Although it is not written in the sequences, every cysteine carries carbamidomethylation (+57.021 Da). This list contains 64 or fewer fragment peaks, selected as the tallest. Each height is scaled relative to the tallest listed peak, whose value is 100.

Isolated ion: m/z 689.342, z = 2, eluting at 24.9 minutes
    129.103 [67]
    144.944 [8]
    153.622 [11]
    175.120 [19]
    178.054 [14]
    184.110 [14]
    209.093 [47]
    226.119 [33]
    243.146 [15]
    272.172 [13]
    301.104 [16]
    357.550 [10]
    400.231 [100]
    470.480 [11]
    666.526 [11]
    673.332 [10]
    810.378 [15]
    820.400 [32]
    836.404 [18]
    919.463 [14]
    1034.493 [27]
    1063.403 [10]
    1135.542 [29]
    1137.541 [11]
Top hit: NKTDVFTGDPQR [0.99]
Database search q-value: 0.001; Observed mass: 1376.669 Da
Assignments:
    129.103 [67] (?)
    144.944 [8] (?)
    153.622 [11] (?)
    175.120 [19] (y1)
    178.054 [14] (?)
    184.110 [14] (?)
    209.093 [47] (?)
    226.119 [33] (b2-NH3)
    243.146 [15] (b2)
    272.172 [13] (?)
    301.104 [16] (?)
    357.550 [10] (?)
    400.231 [100] (y3)
    470.480 [11] (?)
    666.526 [11] (?)
    673.332 [10] (y6)
    810.378 [15] (?)
    820.400 [32] (y7)
    836.404 [18] (?)
    919.463 [14] (y8)
    1034.493 [27] (y9)
    1063.403 [10] (?)
    1135.542 [29] (y10)
    1137.541 [11] (?)

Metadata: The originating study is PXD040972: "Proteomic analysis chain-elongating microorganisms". The sample: organism: Clostridium kluyveri-dominated enrichment culture; material: cell pellet; medium: mineral medium. Digestion protease: trypsin. The instrument was Q Exactive, and the fragmentation method was HCD.